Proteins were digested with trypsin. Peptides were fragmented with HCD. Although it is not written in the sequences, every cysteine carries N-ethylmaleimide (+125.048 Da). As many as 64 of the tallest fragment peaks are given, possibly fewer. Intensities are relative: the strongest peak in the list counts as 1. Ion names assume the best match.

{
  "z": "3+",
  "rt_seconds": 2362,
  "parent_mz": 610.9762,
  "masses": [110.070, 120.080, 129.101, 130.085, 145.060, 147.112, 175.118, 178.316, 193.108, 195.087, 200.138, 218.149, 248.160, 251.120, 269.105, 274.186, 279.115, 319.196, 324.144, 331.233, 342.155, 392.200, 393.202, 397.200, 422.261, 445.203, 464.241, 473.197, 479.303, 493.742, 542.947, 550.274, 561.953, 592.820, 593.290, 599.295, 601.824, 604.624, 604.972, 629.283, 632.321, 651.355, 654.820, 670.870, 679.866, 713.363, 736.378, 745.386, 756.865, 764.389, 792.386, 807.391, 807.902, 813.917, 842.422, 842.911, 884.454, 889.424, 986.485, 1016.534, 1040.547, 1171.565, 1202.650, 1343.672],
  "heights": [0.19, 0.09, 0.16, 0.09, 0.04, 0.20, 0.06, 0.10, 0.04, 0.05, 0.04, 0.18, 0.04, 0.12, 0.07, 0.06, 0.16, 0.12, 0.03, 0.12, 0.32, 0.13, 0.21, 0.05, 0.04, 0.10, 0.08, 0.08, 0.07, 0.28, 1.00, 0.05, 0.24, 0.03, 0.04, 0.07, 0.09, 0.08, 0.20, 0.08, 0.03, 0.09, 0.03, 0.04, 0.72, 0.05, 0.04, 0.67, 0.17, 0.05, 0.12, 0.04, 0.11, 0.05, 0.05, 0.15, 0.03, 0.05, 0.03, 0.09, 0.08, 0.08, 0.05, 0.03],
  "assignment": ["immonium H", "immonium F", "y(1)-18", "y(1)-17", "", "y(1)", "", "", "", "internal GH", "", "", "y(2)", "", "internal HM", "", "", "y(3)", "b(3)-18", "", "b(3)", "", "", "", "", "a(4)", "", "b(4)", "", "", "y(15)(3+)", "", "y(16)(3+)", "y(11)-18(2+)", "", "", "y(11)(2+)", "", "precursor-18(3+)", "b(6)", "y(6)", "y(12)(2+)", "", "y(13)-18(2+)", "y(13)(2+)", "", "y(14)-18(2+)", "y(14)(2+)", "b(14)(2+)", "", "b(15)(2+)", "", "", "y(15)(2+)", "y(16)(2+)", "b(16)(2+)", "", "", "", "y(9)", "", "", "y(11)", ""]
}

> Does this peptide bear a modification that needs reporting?
The answer is no.

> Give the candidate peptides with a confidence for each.
FGHMGVSVVERPTDATK (high)